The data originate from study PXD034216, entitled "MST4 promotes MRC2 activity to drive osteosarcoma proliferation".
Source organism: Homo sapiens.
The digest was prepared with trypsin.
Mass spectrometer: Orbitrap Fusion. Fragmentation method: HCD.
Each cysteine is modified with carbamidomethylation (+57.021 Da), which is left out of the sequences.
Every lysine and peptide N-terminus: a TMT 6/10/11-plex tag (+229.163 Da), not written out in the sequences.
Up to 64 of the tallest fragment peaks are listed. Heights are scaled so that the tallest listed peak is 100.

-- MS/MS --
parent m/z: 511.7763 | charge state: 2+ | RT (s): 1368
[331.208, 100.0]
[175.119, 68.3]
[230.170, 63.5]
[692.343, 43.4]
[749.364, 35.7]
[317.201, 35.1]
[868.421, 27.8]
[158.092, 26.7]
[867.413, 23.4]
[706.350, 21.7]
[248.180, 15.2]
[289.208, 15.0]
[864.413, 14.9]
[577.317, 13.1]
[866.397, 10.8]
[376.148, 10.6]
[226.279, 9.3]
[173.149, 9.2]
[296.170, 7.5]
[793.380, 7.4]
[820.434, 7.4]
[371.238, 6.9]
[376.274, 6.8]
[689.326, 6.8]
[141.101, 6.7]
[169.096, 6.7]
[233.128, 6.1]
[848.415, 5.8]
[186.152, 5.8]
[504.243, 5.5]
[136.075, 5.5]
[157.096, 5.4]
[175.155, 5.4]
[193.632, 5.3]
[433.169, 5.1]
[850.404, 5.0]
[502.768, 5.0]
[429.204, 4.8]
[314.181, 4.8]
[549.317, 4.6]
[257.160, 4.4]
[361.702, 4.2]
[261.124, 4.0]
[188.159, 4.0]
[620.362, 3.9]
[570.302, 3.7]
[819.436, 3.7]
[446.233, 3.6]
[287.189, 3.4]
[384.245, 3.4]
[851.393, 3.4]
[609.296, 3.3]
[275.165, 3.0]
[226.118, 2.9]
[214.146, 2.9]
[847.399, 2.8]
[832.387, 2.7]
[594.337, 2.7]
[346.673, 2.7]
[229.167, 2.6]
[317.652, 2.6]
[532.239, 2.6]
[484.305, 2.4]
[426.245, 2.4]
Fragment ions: [(175.119, "y1 +R"), (331.208, "y3 +GV"), (446.233, "y4 +N(deam)"), (609.296, "y5 +Y"), (706.350, "y6 +P"), (317.201, "b1 +S"), (577.317, "b3 +PY"), (692.343, "b4 +N(deam)"), (749.364, "b5 +G"), (158.092, "y1-NH3"), (257.160, "y2-NH3"), (314.181, "y3-NH3"), (429.204, "y4-NH3"), (689.326, "y6-NH3"), (289.208, "a1"), (549.317, "a3"), (502.768, "precursor-H2O^2"), (157.096, "int. GV"), (233.128, "int. PY-CO"), (261.124, "int. PY"), (376.148, "int. PYN(deam)"), (433.169, "int. PYN(deam)G"), (532.239, "int. PYN(deam)GV"), (136.075, "imm(Y)"), (230.170, "cleaved tag")]
Match: SPYN(deam)GVR (prob. 99%)
Backbone bonds with an ion: 6 of 6; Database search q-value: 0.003; Protein's organism: Homo sapiens; Order not shown by the fragments: none